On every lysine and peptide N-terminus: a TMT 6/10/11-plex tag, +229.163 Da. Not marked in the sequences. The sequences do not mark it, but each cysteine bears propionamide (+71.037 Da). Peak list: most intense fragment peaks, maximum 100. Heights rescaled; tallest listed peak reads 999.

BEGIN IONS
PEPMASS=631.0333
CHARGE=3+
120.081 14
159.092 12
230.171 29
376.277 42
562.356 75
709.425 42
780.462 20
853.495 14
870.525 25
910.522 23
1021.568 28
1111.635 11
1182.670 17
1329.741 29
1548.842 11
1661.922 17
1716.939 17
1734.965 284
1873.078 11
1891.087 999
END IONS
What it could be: {"ILREEGPSAFWK": "confident, 99%"}
PTMs: only the fixed ones
Elemental formula: C83[13C]8H141N19[15N]2O22
Monoisotopic mass: 1890.0769 Da
Share of listed intensity explained: 81%
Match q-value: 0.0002
Protein's organism: Mus musculus
Precursor neutral mass: 1890.078 Da
Identified fragments:
376.28  y1
562.36  y2
709.43  y3
780.46  y4
1021.57  y7
1548.84  y11
870.53  b5
1111.64  b8
1182.67  b9
1329.74  b10
853.50  b5-NH3
910.52  b6-NH3
1891.09  p
120.08  Imm-F
159.09  Imm-W
230.17  cleaved tag

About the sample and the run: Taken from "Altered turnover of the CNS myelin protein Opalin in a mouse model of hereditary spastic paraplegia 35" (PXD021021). The biological material was derived from Mus musculus. Enzyme: trypsin. Analysis was carried out on LTQ Orbitrap Velos. Charge deconvolution was applied to those fragments whose charge was readable.